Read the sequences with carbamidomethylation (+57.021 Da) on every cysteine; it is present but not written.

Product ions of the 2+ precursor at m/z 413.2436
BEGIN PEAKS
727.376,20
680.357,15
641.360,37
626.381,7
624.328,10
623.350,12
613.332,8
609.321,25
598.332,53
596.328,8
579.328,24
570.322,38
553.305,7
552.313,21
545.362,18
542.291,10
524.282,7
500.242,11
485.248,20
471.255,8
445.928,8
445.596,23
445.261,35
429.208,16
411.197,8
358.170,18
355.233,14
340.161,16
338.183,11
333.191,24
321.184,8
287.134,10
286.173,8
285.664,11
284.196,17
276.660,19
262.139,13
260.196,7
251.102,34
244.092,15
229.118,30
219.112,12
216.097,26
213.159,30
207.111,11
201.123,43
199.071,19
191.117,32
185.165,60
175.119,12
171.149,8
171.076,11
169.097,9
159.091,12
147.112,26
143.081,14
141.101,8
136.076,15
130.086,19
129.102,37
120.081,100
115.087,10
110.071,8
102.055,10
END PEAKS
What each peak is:
y(3)	286.173
b(6)-18	579.328
Candidate: IQALNGPL 0.15; else LVLEHSK 0.10; else another sequence or form 0.75
The fragments do not clearly separate these candidates.

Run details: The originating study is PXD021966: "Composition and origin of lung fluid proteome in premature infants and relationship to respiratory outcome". Species of origin: Homo sapiens. Sample conditions: material: blood plasma; clinical group: intubated premature infant with lung injury. The proteins were cleaved with trypsin. Instrument: Q Exactive (fragmentation by HCD).